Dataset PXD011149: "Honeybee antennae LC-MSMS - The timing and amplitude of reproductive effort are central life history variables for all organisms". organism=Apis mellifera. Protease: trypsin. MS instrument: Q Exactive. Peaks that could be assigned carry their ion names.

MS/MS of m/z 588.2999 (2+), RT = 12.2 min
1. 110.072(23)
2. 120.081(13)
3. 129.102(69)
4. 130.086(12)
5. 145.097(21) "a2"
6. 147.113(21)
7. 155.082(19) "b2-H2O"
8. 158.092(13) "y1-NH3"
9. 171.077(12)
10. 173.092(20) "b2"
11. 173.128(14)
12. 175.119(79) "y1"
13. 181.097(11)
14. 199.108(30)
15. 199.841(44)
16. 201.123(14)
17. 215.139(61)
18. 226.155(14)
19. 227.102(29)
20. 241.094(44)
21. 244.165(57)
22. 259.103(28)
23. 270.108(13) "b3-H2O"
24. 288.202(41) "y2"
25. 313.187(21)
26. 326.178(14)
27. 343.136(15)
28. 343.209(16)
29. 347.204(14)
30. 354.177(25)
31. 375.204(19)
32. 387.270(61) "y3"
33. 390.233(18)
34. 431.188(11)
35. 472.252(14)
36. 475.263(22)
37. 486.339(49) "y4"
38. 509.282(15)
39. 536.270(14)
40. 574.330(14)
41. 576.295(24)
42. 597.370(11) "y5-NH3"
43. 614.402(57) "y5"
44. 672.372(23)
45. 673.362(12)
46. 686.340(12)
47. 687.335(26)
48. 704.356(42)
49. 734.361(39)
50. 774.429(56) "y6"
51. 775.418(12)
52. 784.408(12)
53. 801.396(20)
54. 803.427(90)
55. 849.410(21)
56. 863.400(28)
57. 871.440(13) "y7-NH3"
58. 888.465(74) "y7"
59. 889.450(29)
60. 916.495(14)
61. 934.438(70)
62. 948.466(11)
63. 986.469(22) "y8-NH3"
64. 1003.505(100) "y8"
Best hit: ATDNC(cam)QVVIR (confidence 90%)
Mods: carbamidomethylation on C5
Calculated mass: 1174.5765 Da
Mass error: +7.5 ppm
Matched intensity: 35%
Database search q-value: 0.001
Order not fixed by the main ion series: A1-T2